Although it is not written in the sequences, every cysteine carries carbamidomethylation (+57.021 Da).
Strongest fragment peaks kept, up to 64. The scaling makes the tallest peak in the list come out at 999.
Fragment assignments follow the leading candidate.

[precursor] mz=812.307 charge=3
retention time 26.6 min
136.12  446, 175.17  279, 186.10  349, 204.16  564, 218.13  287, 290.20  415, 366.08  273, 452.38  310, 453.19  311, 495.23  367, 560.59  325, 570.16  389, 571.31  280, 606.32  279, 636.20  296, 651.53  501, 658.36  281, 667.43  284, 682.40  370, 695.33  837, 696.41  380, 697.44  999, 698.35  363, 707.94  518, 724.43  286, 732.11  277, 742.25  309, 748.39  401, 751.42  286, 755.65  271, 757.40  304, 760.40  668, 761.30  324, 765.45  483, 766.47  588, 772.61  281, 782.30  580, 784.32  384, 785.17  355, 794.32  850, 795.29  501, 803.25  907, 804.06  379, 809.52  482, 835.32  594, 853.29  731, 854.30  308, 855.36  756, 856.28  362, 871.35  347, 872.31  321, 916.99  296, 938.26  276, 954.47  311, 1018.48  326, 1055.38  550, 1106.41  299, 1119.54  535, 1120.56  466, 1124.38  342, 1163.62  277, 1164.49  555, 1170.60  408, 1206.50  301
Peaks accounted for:
ion	m/z
y1	175.17
y3	453.19
y5	695.33
y6	855.36
y7	1018.48
y8	1119.54
y9	1206.50
b4	495.23
b7	784.32
b8	871.35
b10	1055.38
b8-18	853.29
b12-18(2+)	606.32
imm. Y	136.12
y5 M+1	696.41
b8-18 M+1	854.30
y6 M+1	856.28
y8 M+1	1120.56
Proposed peptide: [Gln->pyro-Glu]-QHMDSDSSPSSSSTYCNQM[Oxidation]MR
Probability: 60%
Alternative assignments: [Gln->pyro-Glu]-QHMDSDSSPSSSSTYCNQMM[Oxidation]R (40%)
The doubt is over which residue is modified.
Taxon: Homo sapiens; Neutral mass: 2433.899 Da

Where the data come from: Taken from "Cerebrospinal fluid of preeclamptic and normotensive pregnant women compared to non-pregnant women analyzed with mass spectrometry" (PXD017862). organism=Homo sapiens. Sample details: material: cerebrospinal fluid. The proteins had been digested by trypsin. Spectra were acquired by HCD fragmentation; the instrument was Orbitrap Fusion Lumos. Expect fragment mass errors of up to 0.5 m/z.